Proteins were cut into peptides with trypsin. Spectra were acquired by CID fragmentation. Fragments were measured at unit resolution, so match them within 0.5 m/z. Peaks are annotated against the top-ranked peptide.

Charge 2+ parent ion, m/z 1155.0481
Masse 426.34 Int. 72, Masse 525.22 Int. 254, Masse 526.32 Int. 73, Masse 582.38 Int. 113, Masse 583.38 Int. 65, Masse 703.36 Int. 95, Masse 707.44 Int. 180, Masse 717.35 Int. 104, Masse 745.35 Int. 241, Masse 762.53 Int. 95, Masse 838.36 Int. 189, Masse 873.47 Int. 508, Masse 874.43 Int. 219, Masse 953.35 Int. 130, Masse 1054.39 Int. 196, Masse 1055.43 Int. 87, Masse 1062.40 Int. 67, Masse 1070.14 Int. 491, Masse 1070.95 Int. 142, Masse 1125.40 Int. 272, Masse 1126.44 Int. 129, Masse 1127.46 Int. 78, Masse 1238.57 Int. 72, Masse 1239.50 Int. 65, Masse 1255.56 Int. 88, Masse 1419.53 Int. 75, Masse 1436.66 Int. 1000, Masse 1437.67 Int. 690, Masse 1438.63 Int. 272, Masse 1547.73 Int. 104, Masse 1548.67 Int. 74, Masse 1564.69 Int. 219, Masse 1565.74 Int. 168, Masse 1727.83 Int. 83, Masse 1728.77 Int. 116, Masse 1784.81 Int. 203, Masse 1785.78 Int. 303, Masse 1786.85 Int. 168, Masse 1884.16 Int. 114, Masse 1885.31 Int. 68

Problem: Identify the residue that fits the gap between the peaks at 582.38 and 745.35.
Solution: The observed gap, 162.97, agrees with the residue mass of tyrosine (Y), 163.06.

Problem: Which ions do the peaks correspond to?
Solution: {"b4": 426.34, "b5": 525.22, "b5 13C": 526.32, "b6": 582.38, "y6": 707.44, "a7": 717.35, "b7": 745.35, "y7": 838.36, "b8": 873.47, "b8 13C": 874.43, "y8": 953.35, "y9": 1054.39, "y9 13C": 1055.43, "y20^2": 1070.14, "y10": 1125.40, "y10 13C": 1126.44, "b12": 1255.56, "y13-NH3": 1419.53, "y13": 1436.66, "y13 13C": 1437.67, "y14-NH3": 1547.73, "y14-NH3 13C": 1548.67, "y14": 1564.69, "y14 13C": 1565.74, "y15": 1727.83, "b17-H2O": 1728.77, "y16": 1784.81}

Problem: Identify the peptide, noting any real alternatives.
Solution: (+57.02)-IPSAVGYQPTLATDMGSMQER
Confidence: good
Runners-up: n/a

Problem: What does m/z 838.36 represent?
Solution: m/z 838.36 represents y7, namely the last 7 residues (MGSMQER), charge 1+.

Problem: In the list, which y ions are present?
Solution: y6, y7, y8, y9, y10, y13, y14, y15, y16 and y20.

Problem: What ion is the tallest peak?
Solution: The peak at m/z 1436.66 comes from y13, that is, the last 13 residues (PTLATDMGSMQER), charge 1+.